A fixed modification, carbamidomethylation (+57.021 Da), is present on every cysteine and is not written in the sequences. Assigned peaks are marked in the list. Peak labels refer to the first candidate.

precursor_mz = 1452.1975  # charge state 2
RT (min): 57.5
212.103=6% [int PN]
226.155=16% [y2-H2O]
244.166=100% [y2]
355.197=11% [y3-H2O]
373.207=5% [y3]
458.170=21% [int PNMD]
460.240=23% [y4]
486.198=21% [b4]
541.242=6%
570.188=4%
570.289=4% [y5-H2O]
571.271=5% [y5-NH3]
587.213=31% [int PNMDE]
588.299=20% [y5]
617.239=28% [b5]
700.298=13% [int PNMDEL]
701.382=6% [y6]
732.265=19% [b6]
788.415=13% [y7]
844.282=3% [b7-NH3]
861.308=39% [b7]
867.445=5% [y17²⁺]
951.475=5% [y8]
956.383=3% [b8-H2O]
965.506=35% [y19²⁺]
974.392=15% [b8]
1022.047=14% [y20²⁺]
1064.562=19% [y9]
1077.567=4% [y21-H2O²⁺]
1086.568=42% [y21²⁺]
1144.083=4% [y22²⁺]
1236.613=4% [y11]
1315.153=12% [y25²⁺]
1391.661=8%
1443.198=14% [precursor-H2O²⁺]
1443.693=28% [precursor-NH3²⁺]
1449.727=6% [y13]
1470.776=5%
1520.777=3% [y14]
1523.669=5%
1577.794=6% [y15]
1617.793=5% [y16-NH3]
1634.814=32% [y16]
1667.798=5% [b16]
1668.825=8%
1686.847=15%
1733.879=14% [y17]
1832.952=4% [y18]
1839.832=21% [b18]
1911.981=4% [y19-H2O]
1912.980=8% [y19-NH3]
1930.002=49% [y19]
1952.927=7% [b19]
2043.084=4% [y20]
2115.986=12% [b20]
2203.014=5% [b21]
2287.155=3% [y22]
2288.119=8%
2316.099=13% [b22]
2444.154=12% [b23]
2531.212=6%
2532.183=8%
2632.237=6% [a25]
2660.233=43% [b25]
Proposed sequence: [Gln->pyro-Glu]-QYPNMDELPVVGGAGRGDLYSIQSEPK, 99%
PTMs: cyclisation to pyroglutamate on the N-terminus
Calculated monoisotopic mass: 2902.3807 Da
Error: -0.1 ppm
Taxon: Synechocystis sp.
Precursor neutral mass: 2902.380 Da
Order not fixed by the main ion series: Q1-Y2, P3-N4, G15-R16, G17-D18, P26-K27

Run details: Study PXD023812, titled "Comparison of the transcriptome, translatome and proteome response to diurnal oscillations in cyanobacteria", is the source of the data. The origin of the sample is Synechocystis sp. PCC 6803 substr. GT-I. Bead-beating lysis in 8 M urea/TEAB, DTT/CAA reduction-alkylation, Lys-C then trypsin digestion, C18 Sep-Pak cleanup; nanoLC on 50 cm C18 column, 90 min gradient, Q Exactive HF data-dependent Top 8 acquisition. Conditions of this sample: strain: PCC 6803 substrain GT-I; material: cells; medium: BG-11; setting: turbidostat photobioreactor, artificial day-night light regime, 7% CO2. Peptides were generated by digestion with trypsin. Instrument: Q Exactive HF; fragmentation: HCD.